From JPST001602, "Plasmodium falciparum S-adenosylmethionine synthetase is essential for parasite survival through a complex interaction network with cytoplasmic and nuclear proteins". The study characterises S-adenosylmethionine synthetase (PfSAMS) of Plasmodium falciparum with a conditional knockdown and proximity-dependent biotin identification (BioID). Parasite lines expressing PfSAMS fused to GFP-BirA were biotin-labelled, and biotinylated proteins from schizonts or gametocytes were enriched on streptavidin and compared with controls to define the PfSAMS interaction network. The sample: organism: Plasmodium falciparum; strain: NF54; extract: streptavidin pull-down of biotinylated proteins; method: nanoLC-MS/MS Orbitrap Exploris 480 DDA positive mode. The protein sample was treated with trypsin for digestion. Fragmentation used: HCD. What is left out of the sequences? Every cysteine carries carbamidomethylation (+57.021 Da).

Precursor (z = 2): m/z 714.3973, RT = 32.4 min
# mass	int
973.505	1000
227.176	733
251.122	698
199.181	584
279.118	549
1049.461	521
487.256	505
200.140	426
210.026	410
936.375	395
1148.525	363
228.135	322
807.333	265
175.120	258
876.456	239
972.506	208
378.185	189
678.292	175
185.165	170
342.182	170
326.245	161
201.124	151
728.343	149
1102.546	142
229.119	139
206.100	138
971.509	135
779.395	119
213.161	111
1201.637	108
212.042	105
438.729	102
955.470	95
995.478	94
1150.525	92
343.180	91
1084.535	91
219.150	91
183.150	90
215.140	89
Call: ILVEPPSVDMTVK, 90%
Modifications: none
Formula: C64H110N14O20S
Mass error: +4.1 ppm
Cleavages seen: 5 of 12
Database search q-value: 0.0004
Neutral mass: 1426.780 Da
Annotation:
199.181	a2+
227.176	b2+
326.245	b3+
438.729	y8++
487.256	y9++
779.395	y7+
876.456	y8+
973.505	y9+
1084.535	y10-H2O+
1102.546	y10+